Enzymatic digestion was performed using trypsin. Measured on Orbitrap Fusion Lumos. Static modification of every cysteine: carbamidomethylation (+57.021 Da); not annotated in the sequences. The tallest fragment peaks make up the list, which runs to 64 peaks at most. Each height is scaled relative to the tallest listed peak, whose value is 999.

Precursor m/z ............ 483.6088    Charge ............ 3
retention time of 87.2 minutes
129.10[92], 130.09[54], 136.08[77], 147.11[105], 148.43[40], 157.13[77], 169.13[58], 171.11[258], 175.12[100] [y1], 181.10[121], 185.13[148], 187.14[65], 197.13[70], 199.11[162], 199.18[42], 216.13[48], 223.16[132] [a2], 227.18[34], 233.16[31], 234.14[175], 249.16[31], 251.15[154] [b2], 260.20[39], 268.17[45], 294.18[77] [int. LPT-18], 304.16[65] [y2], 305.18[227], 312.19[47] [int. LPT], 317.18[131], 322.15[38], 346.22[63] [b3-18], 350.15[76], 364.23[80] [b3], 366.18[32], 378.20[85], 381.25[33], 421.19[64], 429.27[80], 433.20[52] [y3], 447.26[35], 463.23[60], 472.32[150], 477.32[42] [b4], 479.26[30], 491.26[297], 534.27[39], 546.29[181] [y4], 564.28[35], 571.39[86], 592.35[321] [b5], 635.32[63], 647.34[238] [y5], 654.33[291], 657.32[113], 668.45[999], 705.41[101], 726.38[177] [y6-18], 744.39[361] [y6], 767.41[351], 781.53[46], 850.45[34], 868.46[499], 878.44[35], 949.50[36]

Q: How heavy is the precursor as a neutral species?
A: It is 1447.805 Da, since (m/z − 1.00728) × 3 gives that value.

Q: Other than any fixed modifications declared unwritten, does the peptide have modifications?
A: None to report.

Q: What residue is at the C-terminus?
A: Arginine, R.

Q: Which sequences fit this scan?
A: HILIDLPTLEER (prob. 99%)

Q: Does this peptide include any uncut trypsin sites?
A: No site was missed.